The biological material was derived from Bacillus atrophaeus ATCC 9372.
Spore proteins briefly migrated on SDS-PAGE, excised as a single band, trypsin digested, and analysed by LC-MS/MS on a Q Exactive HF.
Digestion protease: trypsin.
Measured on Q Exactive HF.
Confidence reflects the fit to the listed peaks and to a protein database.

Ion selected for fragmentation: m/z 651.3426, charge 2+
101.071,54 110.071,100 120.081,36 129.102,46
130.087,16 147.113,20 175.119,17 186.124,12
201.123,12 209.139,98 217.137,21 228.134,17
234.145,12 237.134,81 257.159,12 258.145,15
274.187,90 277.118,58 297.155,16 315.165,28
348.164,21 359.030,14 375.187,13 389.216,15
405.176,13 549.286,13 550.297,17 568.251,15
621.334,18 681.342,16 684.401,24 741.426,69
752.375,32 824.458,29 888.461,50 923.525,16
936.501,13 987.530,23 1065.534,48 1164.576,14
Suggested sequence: HVEAMLAFQQK [0.90]
Modifications: none
Calculated mass: 1300.6598 Da
Cleavages seen: 6 of 10
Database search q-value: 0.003
Source protein: Urocanate hydratase (hutU, A0ABM5M2R1)
Residues the ladder does not order: H1-V2, A4-M5, F8-Q10
Peak annotations: 147.113 is y1 | 550.297 is y4 | 621.334 is y5 | 936.501 is y8 | 1065.534 is y9 | 237.134 is b2 | 568.251 is b5 | 681.342 is b6 | 752.375 is b7 | 129.102 is y1-H2O | 130.087 is y1-NH3 | 257.159 is y2-H2O | 258.145 is y2-NH3 | 348.164 is b3-H2O | 209.139 is a2 | 101.071 is imm(Q) | 110.071 is imm(H) | 120.081 is imm(F)